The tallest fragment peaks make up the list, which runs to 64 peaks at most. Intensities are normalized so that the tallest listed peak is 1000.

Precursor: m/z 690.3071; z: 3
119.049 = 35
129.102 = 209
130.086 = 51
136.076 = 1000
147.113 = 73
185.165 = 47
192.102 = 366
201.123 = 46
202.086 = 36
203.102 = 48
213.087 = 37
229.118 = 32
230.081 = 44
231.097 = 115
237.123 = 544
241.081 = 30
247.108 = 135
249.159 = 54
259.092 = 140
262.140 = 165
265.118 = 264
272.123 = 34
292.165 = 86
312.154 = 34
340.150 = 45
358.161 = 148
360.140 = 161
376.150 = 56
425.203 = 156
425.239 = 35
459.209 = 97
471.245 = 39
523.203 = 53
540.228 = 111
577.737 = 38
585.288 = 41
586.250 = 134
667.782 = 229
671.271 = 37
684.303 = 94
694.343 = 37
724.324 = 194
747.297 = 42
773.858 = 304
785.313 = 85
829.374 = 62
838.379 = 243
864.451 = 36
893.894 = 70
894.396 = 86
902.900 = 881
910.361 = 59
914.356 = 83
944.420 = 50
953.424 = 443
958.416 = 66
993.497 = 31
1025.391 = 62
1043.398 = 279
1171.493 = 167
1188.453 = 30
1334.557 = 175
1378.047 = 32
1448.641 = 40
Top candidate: YTEEVIYKEENMDYDK [confident, 99%]
Modified residues: none
Molecular formula: C91H133N19O34S
Error: +0.6 ppm
Intensity explained: 87%
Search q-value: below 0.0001
Precursor neutral mass: 2067.899 Da
Order taken from the database: none
Assignments:
119.049 = 35 ?
129.102 = 209 y1-H2O+
130.086 = 51 y1-NH3+
136.076 = 1000 immonium Y
147.113 = 73 y1+
185.165 = 47 ?
192.102 = 366 ?
201.123 = 46 internal-EV-CO
202.086 = 36 ?
203.102 = 48 internal-TE-CO
213.087 = 37 internal-TE-H2O
229.118 = 32 internal-EV
230.081 = 44 ?
231.097 = 115 internal-TE
237.123 = 544 a2+
241.081 = 30 internal-EE-H2O
247.108 = 135 b2-H2O+
249.159 = 54 ?
259.092 = 140 internal-EE
262.140 = 165 y2+
265.118 = 264 b2+
272.123 = 34 ?
292.165 = 86 internal-YK
312.154 = 34 ?
340.150 = 45 internal-EEV-H2O
358.161 = 148 internal-EEV
360.140 = 161 internal-TEE
376.150 = 56 b3-H2O+
425.203 = 156 y3+
425.239 = 35 ?
459.209 = 97 internal-TEEV
471.245 = 39 internal-EEVI
523.203 = 53 b4+
540.228 = 111 y4+
577.737 = 38 y9-NH3++
585.288 = 41 ?
586.250 = 134 y9++
667.782 = 229 y10++
671.271 = 37 y5+
684.303 = 94 prec-H2O+++
694.343 = 37 ?
724.324 = 194 y11++
747.297 = 42 ?
773.858 = 304 y12++
785.313 = 85 y6+
829.374 = 62 y13-H2O++
838.379 = 243 y13++
864.451 = 36 ?
893.894 = 70 y14-H2O++
894.396 = 86 y14-H2O++ M+1
902.900 = 881 y14++
910.361 = 59 ?
914.356 = 83 y7+
944.420 = 50 y15-H2O++
953.424 = 443 y15++
958.416 = 66 ?
993.497 = 31 ?
1025.391 = 62 y8-H2O+
1043.398 = 279 y8+
1171.493 = 167 y9+
1188.453 = 30 ?
1334.557 = 175 y10+
1378.047 = 32 ?
1448.641 = 40 ?

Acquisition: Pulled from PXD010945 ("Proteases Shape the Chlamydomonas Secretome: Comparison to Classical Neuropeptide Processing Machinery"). organism=Chlamydomonas reinhardtii. Experimental condition: material: soluble secretome of mating gametes; extract: SDS-PAGE gel slice, tryptic digest. Proteins were digested with trypsin. Instrument | Orbitrap Fusion.